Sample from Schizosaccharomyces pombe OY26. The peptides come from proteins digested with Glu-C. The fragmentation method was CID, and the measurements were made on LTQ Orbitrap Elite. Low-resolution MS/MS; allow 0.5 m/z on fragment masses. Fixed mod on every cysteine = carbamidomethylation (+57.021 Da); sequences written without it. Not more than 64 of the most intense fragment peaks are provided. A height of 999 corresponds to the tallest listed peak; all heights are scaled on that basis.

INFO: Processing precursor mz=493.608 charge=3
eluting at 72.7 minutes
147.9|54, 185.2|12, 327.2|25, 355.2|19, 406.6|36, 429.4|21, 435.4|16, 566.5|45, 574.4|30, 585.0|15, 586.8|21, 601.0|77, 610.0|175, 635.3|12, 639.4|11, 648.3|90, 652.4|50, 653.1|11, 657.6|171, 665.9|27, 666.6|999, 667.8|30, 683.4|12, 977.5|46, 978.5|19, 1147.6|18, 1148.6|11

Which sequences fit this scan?
LAGIKKEDLYSIE - secure, 99%

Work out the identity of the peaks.
| m/z | ion |
|---|---|
| 147.9 | y1 |
| 648.3 | y11++ |
| 185.2 | b2 |
| 355.2 | b4 |
| 566.5 | b10++ |
| 610.0 | b11++ |
| 666.6 | b12++ |
| 601.0 | b11-H2O++ |
| 657.6 | b12-H2O++ |
| 327.2 | a4 |